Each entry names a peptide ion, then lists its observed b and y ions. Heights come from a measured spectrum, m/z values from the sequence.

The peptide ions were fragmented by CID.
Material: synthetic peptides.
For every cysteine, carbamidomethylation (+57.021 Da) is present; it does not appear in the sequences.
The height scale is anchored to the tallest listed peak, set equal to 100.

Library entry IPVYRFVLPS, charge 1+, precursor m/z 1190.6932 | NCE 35
473.276 5 b4
562.324 1 y5
629.377 37 b5
718.425 6 y6
776.445 18 b6
875.514 34 b7
881.488 20 y7
980.556 19 y8
988.598 100 b8
1077.609 7 y9
1085.651 93 b9

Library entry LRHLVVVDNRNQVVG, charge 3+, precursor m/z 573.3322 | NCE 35
175.108 2 y2
204.129 1 b3++
270.192 1 b2
274.176 1 y3
310.206 2 b5++
359.740 3 b6++
402.235 1 y4
407.251 1 b3
409.274 4 b7++
451.228 1 y8++
466.787 2 b8++
500.762 5 y9++
520.335 2 b4
523.809 3 b9++
550.296 2 y10++
601.859 2 b10++
619.404 2 b5
656.373 1 y12++
658.881 2 b11++
672.379 1 y6
718.472 1 b6
722.910 24 b12++
724.902 1 y13++
772.444 100 b13++
786.422 2 y7
802.953 1 y14++
817.541 1 b7
821.979 1 b14++
901.449 2 y8
932.568 1 b8
1000.517 1 y9
1046.611 1 b9
1099.585 1 y10

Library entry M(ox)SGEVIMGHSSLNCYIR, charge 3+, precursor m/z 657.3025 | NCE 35
226.137 1 y3++
235.075 11 b2
288.203 2 y2
292.096 2 b3
306.152 1 y4++
363.174 2 y5++
419.716 2 y6++
421.139 9 b4
451.266 6 y3
463.232 2 y7++
479.710 6 b9++
520.207 10 b5
523.226 6 b10++
566.742 7 b11++
575.277 8 y9++
603.788 24 y10++
611.297 7 y4
633.291 11 b6
669.308 37 y11++
680.305 3 b13++
725.850 72 y12++
760.321 3 b14++
764.332 2 b7
775.384 66 y13++
821.353 3 b8
838.424 5 y6
839.906 24 y14++
841.852 2 b15++
868.416 100 y15++
911.932 32 y16++
925.456 10 y7
958.412 1 b9
1012.488 14 y8
1045.444 1 b10
1149.547 2 y9
1206.568 2 y10
1245.560 1 b12
1337.609 1 y11
1450.693 1 y12

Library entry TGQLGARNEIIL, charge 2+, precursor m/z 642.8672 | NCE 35
245.186 11 y2
287.135 2 b3
358.270 1 y3
379.232 1 y6++
400.219 4 b4
443.261 1 y8++
457.241 1 b5
464.236 9 b9++
487.313 1 y4
499.803 1 y9++
520.778 75 b10++
528.278 1 b6
563.833 17 y10++
577.320 100 b11++
592.343 1 y11++
601.356 1 y5
684.379 2 b7
757.457 2 y6
798.422 1 b8
828.494 2 y7
885.515 5 y8
927.464 5 b9
998.599 2 y9
1040.548 40 b10
1126.658 1 y10
1153.632 1 b11

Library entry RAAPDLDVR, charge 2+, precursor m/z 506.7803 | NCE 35
175.119 5 y1
228.146 1 b2
256.135 1 b5++
274.187 86 y2
299.183 1 b3
309.166 1 y5++
357.693 1 y6++
370.190 1 b7++
389.214 1 y3
393.211 1 y7++
396.235 1 b4
419.725 1 b8++
428.730 1 y8++
502.298 1 y4
511.262 5 b5
617.325 1 y5
624.346 1 b6
714.378 1 y6
739.373 100 b7
785.415 1 y7
838.442 2 b8
856.452 1 y8

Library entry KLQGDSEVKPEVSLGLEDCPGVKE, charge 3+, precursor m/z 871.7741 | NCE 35
271.650 1 b5++
276.155 6 y2
315.166 1 b6++
345.168 1 y6++
370.245 3 b3
375.224 1 y3
427.266 1 b4
432.245 2 y4
467.203 1 y8++
493.269 2 b9++
523.745 1 y9++
529.298 24 y5
542.293 10 b5
552.255 1 y10++
606.317 6 b11++
629.325 6 b6
652.314 1 y12++
655.851 12 b12++
689.329 31 y6
699.367 6 b13++
755.909 26 b14++
758.368 16 b7
766.369 5 y14++
784.420 18 b15++
804.356 18 y7
814.895 31 y15++
840.962 22 b16++
857.436 45 b8
878.943 2 y16++
905.483 14 b17++
928.477 18 y17++
933.398 25 y8
962.997 53 b18++
985.531 36 b9
992.998 2 y18++
1036.514 18 y19++
1043.012 54 b19++
1046.482 17 y9
1082.584 3 b10
1094.028 3 y20++
1103.504 68 y10
1120.049 15 b21++
1122.539 13 y21++
1169.583 100 b22++
1186.568 14 y22++
1211.627 3 b11
1216.588 13 y11
1233.631 7 b23++
1243.110 24 y23++
1303.620 20 y12
1310.695 2 b12
1397.727 2 b13
1402.688 7 y13
1510.811 1 b14
1531.731 1 y14
1567.833 1 b15
1628.784 10 y15
1756.879 1 y16
1809.959 1 b17
1855.947 1 y17
1924.986 1 b18
1984.990 1 y18

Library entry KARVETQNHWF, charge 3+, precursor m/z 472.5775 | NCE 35
166.086 6 y1
178.624 1 b3++
200.139 1 b2
228.158 1 b4++
245.116 1 y3++
302.137 1 y4++
343.203 2 b6++
352.166 17 y2
366.167 1 y5++
407.233 3 b7++
416.690 2 y6++
455.309 16 b4
464.254 8 b8++
481.212 1 y7++
489.224 2 y3
532.783 100 b9++
584.352 1 b5
603.267 8 y4
608.797 5 y9++
625.823 18 b10++
644.315 46 y10++
685.399 1 b6
731.326 1 y5
813.458 1 b7
832.374 1 y6
927.501 1 b8
961.416 1 y7
1060.485 1 y8
1064.560 1 b9

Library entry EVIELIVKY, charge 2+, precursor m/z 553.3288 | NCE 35
182.081 54 y1
229.118 7 b2
310.176 33 y2
318.210 1 y5++
342.202 4 b3
382.731 1 y6++
409.245 28 y3
439.273 10 y7++
462.792 85 b8++
471.245 13 b4
488.808 1 y8++
522.329 26 y4
584.329 10 b5
635.413 11 y5
697.413 28 b6
764.455 17 y6
796.482 100 b7
877.539 19 y7
924.576 95 b8
976.608 1 y8

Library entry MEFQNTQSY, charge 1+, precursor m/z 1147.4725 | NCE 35
397.172 2 y3
408.159 10 b3
498.219 3 y4
536.217 18 b4
612.262 18 y5
650.260 38 b5
740.321 22 y6
751.308 72 b6
879.367 90 b7
887.389 67 y7
966.399 100 b8
1016.432 2 y8

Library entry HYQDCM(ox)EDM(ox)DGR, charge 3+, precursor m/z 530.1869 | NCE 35
175.119 2 y1
215.098 1 b3++
232.140 18 y2
247.605 2 y4++
272.611 5 b4++
301.130 5 b2
305.118 12 y5++
347.167 27 y3
352.626 12 b5++
369.640 7 y6++
426.144 35 b6++
429.188 16 b3
443.157 48 y7++
490.665 69 b7++
494.203 81 y4
523.173 46 y8++
544.215 53 b4
548.179 20 b8++
580.686 15 y9++
609.230 100 y5
621.697 19 b9++
679.210 19 b10++
704.246 58 b5
707.721 5 b11++
738.272 83 y6
851.281 25 b6
885.308 16 y7
980.324 7 b7
1095.351 3 b8

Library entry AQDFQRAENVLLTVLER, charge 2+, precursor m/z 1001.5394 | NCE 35
304.162 1 y2
315.130 1 b3
417.246 2 y3
462.198 1 b4
473.723 1 b8++
516.314 3 y4
580.278 2 b10++
590.257 1 b5
593.346 1 y10++
617.362 6 y5
628.864 1 y11++
636.820 1 b11++
693.362 1 b12++
730.446 6 y6
743.886 2 b13++
746.358 5 b6
770.944 4 y13++
793.420 1 b14++
817.395 2 b7
843.530 8 y7
844.478 100 y14++
849.962 2 b15++
901.992 12 y15++
914.484 2 b16++
942.598 4 y8
946.438 10 b8
1056.641 14 y9
1060.481 3 b9
1159.549 4 b10
1185.684 6 y10
1256.721 12 y11
1272.633 5 b11
1385.717 6 b12
1412.822 1 y12
1486.765 2 b13
1540.881 1 y13
1585.833 3 b14
1687.949 1 y14
1698.917 2 b15
1802.976 1 y15
1827.960 9 b16